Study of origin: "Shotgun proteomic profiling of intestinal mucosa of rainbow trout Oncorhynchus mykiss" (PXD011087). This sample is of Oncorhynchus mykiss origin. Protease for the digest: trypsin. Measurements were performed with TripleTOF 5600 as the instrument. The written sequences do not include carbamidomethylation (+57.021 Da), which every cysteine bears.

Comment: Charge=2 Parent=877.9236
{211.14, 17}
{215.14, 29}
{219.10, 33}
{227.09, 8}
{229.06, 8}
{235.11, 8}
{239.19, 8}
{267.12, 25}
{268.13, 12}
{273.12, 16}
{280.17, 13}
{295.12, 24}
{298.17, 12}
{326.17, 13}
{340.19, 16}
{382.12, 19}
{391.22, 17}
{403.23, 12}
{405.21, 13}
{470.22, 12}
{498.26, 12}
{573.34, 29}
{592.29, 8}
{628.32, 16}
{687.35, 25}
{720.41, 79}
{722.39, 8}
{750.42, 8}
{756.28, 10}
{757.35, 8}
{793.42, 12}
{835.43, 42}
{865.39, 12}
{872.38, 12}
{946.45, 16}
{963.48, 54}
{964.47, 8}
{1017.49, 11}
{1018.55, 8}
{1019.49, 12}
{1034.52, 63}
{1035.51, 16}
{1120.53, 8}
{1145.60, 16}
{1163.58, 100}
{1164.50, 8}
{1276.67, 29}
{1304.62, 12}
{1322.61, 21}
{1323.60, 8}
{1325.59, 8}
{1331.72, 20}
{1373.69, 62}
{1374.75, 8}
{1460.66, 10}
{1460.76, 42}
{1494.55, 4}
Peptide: YMSPIEAQDFGIIDR
Assignment confidence: 99%
Alternatives: none
Elemental formula: C78H119N19O25S; Error: -1.1 ppm; Bond coverage: 10 of 14; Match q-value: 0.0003
Peak assignments:
y(2)-NH3	273.12
internal-PIE	340.19
y(3)	403.23
y(5)	573.34
y(12) 2+	687.35
y(6)	720.41
y(7)	835.43
y(8)-NH3	946.45
y(8)	963.48
y(9)-NH3	1017.49
y(9)	1034.52
y(10)	1163.58
b(10)-H2O	1164.50
y(11)	1276.67
y(12)	1373.69
y(13)	1460.76